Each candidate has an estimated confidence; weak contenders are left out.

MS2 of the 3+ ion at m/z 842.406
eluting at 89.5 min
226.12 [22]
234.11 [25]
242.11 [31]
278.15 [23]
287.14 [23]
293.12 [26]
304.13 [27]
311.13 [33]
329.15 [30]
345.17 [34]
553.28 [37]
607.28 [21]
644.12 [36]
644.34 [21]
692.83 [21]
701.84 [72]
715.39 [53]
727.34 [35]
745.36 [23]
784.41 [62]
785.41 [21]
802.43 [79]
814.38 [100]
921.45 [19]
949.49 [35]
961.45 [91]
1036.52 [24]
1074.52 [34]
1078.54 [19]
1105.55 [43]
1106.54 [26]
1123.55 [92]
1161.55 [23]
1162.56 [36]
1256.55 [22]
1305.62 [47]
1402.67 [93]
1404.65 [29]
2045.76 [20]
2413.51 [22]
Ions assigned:
* 278.15 = y2
* 727.34 = y7
* 814.38 = y8
* 961.45 = y9
* 1074.52 = y10
* 1161.55 = y11
* 1305.62 = y13
* 1402.67 = y14
* 701.84 = y14²⁺
* 745.36 = y15²⁺
* 644.34 = b6
* 715.39 = b7
* 802.43 = b8
* 949.49 = b9
* 1036.52 = b10
* 1123.55 = b11
* 692.83 = y14-H2O²⁺
* 345.17 = b3-H2O
* 784.41 = b8-H2O
* 785.41 = b8-NH3
* 1105.55 = b11-H2O
* 1106.54 = b11-NH3
* 553.28 = b11-H2O²⁺
* 226.12 = internal PQ
* 242.11 = internal SPG
* 329.15 = internal SSPG
First choice: HPQPLAASFSSPGSSLFSSFSGAMK (prob. 98%)
PTMs: none
Molecular formula: C113H169N29O35S
Calculated monoisotopic mass: 2524.2057 Da
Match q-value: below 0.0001
Protein: Synapsin-3 (Syn3, Q8JZP2)
Precursor neutral mass: 2524.196 Da
Order taken from the database: H1-A6, G13-S14, S19-A23, M24-K25

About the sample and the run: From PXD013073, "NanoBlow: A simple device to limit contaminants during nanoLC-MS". The sample derives from Mus musculus. Sample details: material: brain tryptic digest; dose: 100 ng peptide injected. Proteolytic enzyme: trypsin. How were the spectra acquired? On Q Exactive, using HCD.